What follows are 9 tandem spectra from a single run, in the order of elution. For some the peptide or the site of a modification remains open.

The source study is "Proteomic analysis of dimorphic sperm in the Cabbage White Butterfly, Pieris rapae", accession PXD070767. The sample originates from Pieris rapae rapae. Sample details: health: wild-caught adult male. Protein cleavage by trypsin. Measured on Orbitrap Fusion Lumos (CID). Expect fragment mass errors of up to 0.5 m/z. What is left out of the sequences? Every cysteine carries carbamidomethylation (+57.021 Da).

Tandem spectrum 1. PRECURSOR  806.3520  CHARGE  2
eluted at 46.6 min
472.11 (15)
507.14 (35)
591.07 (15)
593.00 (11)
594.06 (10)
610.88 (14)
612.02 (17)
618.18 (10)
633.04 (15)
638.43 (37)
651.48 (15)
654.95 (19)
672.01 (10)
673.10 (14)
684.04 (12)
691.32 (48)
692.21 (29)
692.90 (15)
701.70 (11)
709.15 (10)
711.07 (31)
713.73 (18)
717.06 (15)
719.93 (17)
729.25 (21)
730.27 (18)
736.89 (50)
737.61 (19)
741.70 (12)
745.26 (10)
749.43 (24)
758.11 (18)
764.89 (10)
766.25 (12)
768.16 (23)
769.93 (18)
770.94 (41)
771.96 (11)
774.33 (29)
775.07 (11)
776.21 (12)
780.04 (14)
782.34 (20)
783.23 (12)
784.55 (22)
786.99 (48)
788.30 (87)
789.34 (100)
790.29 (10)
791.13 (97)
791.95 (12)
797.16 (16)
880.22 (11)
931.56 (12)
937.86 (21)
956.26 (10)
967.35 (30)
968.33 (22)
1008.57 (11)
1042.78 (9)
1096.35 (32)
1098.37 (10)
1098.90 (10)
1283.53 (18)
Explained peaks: y4 at 507.14, y5 +M at 638.43, y6 +Q at 766.25, y7 +N at 880.22, y8 +S at 967.35, y9 +E at 1096.35, y12^2 +VGE at 691.32, b9-H2O at 956.26, precursor-H2O^2 at 797.16, y8+i at 968.33
Proposed peptide: ETVGEESNQMCLSK [90%]
Calculated monoisotopic mass: 1610.6916 Da

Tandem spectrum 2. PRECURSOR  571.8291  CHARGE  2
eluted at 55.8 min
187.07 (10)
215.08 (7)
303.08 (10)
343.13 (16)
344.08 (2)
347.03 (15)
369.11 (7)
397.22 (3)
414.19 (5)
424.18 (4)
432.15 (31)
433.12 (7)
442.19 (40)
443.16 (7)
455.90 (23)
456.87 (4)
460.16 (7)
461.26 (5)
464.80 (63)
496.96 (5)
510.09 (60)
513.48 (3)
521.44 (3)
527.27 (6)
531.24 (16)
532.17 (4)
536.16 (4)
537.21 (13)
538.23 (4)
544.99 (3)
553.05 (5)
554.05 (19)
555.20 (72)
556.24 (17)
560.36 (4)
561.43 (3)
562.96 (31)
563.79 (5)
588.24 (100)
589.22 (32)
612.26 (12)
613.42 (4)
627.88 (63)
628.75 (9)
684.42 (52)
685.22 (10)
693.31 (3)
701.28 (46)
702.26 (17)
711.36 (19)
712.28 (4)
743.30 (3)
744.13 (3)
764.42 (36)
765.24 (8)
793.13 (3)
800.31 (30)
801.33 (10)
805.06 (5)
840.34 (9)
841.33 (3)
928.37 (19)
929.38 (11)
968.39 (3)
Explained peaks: y2 +QR at 303.08, y3 +E at 432.15, y4 +V at 531.24, y5 +G at 588.24, y6 +I at 701.28, y7 +V at 800.31, y8 +Q at 928.37, y8^2 at 464.80, b2 +TL at 215.08, b3 +Q at 343.13, b4 +V at 442.19, b5 +I at 555.20, b6 +G at 612.26, b7 +V at 711.36, b8 +E at 840.34, b9 +Q at 968.39, y8-H2O^2 at 455.90, b4-H2O at 424.18, b5-H2O at 537.21, b7-H2O at 693.31, a2 at 187.07, a5 at 527.27, precursor-H2O^2 at 562.96, y3+i at 433.12, b4+i at 443.16, y4+i at 532.17, b5+i at 556.24, y5+i at 589.22, b6+i at 613.42, y6+i at 702.26, b7+i at 712.28, y7+i at 801.33, b8+i at 841.33, y8+i at 929.38
Proposed peptide: TLQVIGVEQR [99%]
Calculated monoisotopic mass: 1141.6455 Da

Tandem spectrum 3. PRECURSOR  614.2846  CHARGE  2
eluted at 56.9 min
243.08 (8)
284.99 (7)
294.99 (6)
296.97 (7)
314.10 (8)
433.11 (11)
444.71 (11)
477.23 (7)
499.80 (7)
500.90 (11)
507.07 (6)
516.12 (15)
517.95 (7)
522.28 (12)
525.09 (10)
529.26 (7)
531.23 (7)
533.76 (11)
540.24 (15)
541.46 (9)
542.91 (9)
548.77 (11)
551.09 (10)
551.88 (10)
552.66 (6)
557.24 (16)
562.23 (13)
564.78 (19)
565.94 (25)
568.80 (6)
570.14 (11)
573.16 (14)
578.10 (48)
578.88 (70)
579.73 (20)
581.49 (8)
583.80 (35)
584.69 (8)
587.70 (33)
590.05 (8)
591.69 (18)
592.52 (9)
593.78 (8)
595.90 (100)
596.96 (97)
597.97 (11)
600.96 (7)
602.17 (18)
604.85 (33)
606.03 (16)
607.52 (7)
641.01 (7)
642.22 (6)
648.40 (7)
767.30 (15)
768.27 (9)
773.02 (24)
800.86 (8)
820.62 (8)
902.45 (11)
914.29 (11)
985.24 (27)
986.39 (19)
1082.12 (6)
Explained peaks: y6 at 767.30, y7 +F at 914.29, y8 +A at 985.24, b2 +IE at 243.08, b3 +A at 314.10, a4 at 433.11, precursor-H2O^2 at 604.85, y6+i at 768.27, y8+i at 986.39
Proposed peptide: IEAFDYDAQR [90%]
Calculated monoisotopic mass: 1226.5568 Da

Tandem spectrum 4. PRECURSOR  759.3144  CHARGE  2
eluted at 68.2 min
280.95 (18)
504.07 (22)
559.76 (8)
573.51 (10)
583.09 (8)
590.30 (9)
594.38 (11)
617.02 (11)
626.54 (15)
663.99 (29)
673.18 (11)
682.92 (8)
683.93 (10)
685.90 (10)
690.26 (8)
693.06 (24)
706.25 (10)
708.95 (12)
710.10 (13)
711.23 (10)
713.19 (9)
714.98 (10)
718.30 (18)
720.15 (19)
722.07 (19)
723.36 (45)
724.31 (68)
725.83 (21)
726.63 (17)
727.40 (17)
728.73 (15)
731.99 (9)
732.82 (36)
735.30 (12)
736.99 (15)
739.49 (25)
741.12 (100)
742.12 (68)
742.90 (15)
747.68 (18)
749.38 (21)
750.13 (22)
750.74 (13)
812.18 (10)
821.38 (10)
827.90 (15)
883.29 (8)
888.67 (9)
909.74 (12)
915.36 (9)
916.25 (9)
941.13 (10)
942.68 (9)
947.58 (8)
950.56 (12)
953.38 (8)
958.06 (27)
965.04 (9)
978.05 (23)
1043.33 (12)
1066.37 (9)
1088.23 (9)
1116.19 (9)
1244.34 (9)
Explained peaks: y6 at 690.26, y12^2 at 708.95, b6 at 713.19, b9 +DME at 1088.23, b11 +GV at 1244.34
Proposed peptide: TADDYM[Oxidation]DMEGVVR [45%]; else TADDYMDM[Oxidation]EGVVR [45%]
The site of the modification is ambiguous.

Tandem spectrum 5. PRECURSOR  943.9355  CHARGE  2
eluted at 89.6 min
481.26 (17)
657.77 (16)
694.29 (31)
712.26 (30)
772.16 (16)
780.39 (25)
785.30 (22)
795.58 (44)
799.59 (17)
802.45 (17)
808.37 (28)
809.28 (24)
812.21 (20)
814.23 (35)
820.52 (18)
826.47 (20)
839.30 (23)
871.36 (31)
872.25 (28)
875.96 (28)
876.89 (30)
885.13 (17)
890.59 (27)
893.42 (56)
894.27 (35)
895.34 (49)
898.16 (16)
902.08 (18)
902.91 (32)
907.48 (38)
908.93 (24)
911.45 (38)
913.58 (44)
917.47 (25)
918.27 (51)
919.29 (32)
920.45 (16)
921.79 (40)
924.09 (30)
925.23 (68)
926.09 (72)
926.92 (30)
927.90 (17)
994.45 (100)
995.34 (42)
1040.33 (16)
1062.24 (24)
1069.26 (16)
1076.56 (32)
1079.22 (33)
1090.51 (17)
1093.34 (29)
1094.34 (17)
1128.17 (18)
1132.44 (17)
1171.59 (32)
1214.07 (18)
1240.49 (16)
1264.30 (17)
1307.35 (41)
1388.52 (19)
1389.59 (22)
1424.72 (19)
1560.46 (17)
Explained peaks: y5 at 694.29, y6 +N at 808.37, y7 +W at 994.45, y8 +V at 1093.34, y9 +F at 1240.49, y11 +CC at 1560.46, b7 at 893.42, b7+i at 894.27, y7+i at 995.34, y8+i at 1094.34
Proposed peptide: LNVCCFVWNQYEVR [90%]
Calculated monoisotopic mass: 1885.8604 Da

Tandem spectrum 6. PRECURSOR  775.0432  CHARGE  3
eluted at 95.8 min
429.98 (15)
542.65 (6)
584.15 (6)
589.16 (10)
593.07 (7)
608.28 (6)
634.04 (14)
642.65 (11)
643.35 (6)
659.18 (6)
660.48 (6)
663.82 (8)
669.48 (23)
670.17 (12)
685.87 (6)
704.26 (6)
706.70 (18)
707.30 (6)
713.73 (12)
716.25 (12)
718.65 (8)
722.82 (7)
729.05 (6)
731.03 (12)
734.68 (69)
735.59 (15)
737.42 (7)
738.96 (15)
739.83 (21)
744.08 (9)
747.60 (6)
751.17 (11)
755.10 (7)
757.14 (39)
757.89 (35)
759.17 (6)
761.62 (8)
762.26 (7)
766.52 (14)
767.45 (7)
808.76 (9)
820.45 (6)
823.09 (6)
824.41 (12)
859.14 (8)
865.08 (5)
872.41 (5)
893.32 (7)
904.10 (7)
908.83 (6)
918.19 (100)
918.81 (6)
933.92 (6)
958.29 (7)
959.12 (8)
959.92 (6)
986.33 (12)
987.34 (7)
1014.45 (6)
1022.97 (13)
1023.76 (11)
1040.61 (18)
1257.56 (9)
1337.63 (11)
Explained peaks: y5 at 608.28, y6 +V at 707.30, y8 +AD at 893.32, y9 +F at 1040.61, y12 +PTV at 1337.63, y12^2 at 669.48, b7 at 759.17, b8^2 +V at 429.98, b9 +Q at 986.33, b11^2 +PT at 593.07, b12^2 +V at 642.65, b13^2 +F at 716.25, b15^2 +AD at 808.76, b9+i at 987.34
Proposed peptide: HGNVGFFVQPTVFADVTDNMK [99%]
Calculated monoisotopic mass: 2322.1103 Da

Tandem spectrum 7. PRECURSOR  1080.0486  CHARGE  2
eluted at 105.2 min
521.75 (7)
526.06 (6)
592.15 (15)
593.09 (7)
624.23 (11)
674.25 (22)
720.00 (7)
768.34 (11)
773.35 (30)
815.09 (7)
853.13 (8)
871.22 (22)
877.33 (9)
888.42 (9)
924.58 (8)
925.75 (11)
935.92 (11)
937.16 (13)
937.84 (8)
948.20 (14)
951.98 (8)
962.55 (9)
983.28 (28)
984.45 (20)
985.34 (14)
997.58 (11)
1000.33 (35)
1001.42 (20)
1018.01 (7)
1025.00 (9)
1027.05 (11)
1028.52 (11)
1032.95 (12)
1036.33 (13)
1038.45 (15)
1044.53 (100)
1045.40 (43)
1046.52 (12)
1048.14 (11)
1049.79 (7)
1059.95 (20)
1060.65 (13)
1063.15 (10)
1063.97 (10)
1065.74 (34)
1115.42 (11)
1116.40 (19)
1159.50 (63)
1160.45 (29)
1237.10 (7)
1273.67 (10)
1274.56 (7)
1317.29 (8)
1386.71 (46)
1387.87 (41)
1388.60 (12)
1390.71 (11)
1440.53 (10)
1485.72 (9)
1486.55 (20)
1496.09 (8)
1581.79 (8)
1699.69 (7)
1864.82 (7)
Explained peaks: y9 at 1044.53, y10 +D at 1159.50, y12 +NL at 1386.71, y13 +V at 1485.72, b6 at 674.25, b7 +V at 773.35, b9 +NL at 1000.33, b10 +D at 1115.42, y14-NH3 at 1581.79, b9+i at 1001.42, y9+i at 1045.40, y10+i at 1160.45, y12+i at 1387.87
Proposed peptide: GGWMELVNLDPQVQANLFK [90%]
Calculated monoisotopic mass: 2158.0881 Da; From protein: alanine transaminase (PIBRA_LOCUS9335, A0A9P0TQG0); Location: 300-318

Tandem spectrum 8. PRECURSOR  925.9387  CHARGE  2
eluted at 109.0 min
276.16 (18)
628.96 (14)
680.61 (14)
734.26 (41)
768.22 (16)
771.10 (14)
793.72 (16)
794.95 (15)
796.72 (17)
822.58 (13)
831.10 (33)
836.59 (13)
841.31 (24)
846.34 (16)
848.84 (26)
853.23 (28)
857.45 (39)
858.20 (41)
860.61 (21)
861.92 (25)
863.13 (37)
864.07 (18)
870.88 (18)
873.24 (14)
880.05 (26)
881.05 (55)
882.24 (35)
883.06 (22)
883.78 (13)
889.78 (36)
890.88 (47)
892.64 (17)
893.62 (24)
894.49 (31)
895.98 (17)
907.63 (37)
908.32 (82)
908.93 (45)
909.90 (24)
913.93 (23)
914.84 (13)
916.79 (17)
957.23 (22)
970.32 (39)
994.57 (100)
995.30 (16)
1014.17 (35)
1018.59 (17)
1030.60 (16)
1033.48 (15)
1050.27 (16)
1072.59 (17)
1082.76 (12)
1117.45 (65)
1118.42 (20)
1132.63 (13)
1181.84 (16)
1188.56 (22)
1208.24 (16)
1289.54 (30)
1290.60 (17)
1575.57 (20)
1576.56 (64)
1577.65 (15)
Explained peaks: y2 +PC at 276.16, y7 at 734.26, y8 +F at 881.05, y9 +L at 994.57, y11 +DV at 1208.24, b8 at 857.45, b9 +L at 970.32, b10 +F at 1117.45, b11 +A at 1188.56, b12 +T at 1289.54, b15 +SAQ at 1575.57, precursor-H2O^2 at 916.79, y8+i at 882.24, b10+i at 1118.42, b12+i at 1290.60
Proposed peptide: ALCNALDVLFATSAQPC [90%]
Calculated monoisotopic mass: 1849.8703 Da; From protein: EF-hand domain-containing protein (PMACD_LOCUS4461, A0A821Q344); Location: 699-715

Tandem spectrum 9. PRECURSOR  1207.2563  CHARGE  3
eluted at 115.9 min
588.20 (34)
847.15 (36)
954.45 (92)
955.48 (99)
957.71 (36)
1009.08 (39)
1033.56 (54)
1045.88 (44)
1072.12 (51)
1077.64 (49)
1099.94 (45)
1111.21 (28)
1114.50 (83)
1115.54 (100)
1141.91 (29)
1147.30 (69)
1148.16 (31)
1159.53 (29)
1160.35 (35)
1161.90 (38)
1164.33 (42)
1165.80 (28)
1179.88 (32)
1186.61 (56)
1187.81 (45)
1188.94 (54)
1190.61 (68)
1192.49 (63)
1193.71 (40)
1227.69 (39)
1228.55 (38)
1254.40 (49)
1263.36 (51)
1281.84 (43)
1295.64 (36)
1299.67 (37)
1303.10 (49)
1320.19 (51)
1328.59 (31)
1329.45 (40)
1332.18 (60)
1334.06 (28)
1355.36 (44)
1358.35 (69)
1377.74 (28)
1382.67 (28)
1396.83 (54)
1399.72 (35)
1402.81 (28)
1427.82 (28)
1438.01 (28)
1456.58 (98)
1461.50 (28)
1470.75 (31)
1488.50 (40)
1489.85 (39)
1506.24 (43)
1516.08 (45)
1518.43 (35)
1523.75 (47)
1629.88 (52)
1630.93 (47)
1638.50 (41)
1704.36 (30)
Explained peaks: y5 at 588.20, y9 at 954.45, y10 +C at 1114.50, y11 +L at 1227.69, y25^2 at 1320.19, y28^2 +PAN at 1461.50, b11 at 1328.59, b19^2 at 1033.56, b24^2 at 1334.06
Proposed peptide: YLCDM[Oxidation]PANVM[Oxidation]TPAGLAQEALDVLCPLGVQVSVR [60%]; else other [40%]